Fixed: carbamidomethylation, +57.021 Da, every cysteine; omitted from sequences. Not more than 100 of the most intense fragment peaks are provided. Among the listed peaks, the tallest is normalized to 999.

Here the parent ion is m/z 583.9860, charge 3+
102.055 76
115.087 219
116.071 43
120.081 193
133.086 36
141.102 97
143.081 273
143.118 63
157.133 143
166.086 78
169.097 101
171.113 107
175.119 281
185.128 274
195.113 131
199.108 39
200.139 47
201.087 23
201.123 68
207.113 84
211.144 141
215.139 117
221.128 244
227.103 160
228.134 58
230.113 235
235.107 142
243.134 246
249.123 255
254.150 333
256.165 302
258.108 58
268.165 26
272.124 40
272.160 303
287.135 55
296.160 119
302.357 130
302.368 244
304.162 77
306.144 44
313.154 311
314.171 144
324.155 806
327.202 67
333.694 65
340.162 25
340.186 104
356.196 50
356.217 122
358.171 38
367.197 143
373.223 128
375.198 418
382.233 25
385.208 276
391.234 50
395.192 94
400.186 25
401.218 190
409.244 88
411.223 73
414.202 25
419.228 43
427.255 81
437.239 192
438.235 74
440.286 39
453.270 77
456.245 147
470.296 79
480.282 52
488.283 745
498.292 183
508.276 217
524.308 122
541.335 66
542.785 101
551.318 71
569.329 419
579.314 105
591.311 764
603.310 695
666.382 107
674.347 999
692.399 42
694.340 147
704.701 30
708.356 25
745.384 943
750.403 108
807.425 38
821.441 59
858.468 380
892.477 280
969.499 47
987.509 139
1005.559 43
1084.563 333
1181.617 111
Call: AALELAPPELAADIAER - 0.99
Modifications: none
Share of listed intensity explained: 71%
Backbone bonds with an ion: 15 of 16
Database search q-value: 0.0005
Source protein: Cell shape-determining protein MreB (mreB_1, A0A0C9N220)
Taxon: Legionella pneumophila
Residues the ladder does not order: none
Labelled peaks: imm(E) at 102.06, a2+ at 115.09, int. AP-CO at 141.10, b2+ at 143.08, int. AL-CO at 157.13, int. AP at 169.10, y1+ at 175.12, int. AL at 185.13, int. PP at 195.11, int. PE-CO at 199.11, int. AE at 201.09, int. LE-CO at 215.14, int. PE at 227.10, int. LE at 243.13, b3+ at 256.17, int. AAD at 258.11, y2-NH3+ at 287.14, int. ALE-H2O at 296.16, y2+ at 304.16, int. PPE-H2O at 306.14, int. ALE at 314.17, int. PPE at 324.16, int. PEL at 340.19, int. LEL at 356.22, y3-NH3+ at 358.17, b4-H2O+ at 367.20, y3+ at 375.20, b4+ at 385.21, int. APPE at 395.19, int. ELAP at 411.22, int. ALEL at 427.26, int. PPEL at 437.24, a5+ at 470.30, b5-H2O+ at 480.28, y4+ at 488.28, b5+ at 498.29, int. PPELA at 508.28, a6+ at 541.34, y10++ at 542.79, b6-H2O+ at 551.32, b6+ at 569.33, int. PPELAA at 579.31, y11++ at 591.31, y5+ at 603.31, b7+ at 666.38, y6+ at 674.35, y7+ at 745.38, y8+ at 858.47, b9+ at 892.48, y9-H2O+ at 969.50, y9+ at 987.51, b10+ at 1005.56, y10+ at 1084.56, y11+ at 1181.62

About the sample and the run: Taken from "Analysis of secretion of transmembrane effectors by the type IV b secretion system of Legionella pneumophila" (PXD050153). This sample is of Legionella pneumophila origin. Digested with trypsin. Instrument = Q Exactive; fragmentation = HCD.